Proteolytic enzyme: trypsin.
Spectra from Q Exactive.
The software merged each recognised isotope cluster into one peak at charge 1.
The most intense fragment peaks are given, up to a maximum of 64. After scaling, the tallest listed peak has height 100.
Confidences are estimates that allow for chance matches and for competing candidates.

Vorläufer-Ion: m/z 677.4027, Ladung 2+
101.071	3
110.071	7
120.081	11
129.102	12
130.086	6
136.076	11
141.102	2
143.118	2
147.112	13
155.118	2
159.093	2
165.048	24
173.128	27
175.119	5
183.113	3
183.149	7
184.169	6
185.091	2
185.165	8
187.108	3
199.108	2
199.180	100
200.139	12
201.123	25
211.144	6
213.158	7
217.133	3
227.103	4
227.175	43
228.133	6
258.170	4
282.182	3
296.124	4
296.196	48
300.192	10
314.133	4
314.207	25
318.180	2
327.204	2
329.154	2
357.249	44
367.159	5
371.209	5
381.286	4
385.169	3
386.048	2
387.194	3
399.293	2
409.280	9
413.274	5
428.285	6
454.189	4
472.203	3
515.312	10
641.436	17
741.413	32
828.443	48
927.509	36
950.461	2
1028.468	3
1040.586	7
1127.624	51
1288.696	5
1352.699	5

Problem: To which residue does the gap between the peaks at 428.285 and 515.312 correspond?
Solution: Peak-to-peak difference 87.027; matches serine (S), residue mass 87.032.

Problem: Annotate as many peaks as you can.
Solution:
ion	m/z
y1 +K	147.112
y3 +PI	357.249
y4 +A	428.285
y5 +S	515.312
y7 +PE	741.413
y7++	371.209
y8 +S	828.443
y9 +V	927.509
y10 +I	1040.586
y11 +S	1127.624
b2 +II	227.175
b3 +S	314.207
y1-H2O	129.102
y1-NH3	130.086
b3-H2O	296.196
b4-H2O	409.280
a2	199.180
int(IS-CO)	173.128
int(IS-H2O)	183.113
int(PI-CO)	183.149
int(SP)	185.091
int(IV-CO)	185.165
int(VS)	187.108
int(PE-CO)	199.108
int(IS)	201.123
int(PI)	211.144
int(IV)	213.158
int(PE)	227.103
int(API)	282.182
int(SPE-H2O)	296.124
int(SIV)	300.192
int(SPE)	314.133
int(PESA)	385.169
int(ISIV)	413.274

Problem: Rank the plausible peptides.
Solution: IISIVSPESAPIK
Estimated probability: 99%
Next best: none

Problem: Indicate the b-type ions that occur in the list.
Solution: b2 and b3.

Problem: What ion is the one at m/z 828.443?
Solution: The signal at m/z 828.443 corresponds to y8, namely the last 8 residues (SPESAPIK), charge 1+.

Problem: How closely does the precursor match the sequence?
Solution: The mass error is -0.5 ppm, as the calculated m/z is 677.4030.